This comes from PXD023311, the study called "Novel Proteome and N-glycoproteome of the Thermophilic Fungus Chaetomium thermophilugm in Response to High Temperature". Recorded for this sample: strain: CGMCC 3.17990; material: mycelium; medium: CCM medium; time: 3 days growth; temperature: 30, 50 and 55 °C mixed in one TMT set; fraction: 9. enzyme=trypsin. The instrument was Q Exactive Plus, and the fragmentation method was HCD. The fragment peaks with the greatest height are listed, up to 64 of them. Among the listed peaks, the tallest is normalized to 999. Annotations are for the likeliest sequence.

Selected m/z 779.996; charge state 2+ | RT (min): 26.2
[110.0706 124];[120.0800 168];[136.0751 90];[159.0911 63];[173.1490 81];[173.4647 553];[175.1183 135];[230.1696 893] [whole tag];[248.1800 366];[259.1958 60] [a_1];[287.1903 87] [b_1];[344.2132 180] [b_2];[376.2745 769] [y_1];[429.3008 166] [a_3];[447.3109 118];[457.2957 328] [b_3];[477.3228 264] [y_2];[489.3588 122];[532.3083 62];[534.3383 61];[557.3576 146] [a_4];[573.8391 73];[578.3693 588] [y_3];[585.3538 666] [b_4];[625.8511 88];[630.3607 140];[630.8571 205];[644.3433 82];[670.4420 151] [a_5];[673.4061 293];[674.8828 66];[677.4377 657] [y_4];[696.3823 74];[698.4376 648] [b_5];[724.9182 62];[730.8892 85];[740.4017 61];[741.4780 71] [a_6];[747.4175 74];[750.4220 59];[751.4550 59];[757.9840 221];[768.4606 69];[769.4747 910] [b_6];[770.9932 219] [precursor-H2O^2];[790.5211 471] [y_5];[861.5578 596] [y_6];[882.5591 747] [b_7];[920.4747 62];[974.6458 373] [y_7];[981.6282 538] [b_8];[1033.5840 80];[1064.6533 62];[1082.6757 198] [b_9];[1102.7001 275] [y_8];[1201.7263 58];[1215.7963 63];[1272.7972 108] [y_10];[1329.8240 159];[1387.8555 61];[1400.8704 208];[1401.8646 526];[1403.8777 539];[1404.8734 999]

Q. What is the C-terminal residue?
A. K (lysine).

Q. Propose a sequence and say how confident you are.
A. {"(+229.16)-GGLQLAIVTTK(+229.16)": 0.99}

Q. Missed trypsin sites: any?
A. No missed cleavages.

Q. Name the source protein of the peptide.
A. Superoxide dismutase (CTHT_0068710, G0SH51, Chaetomium thermophilum), residues 172 to 182.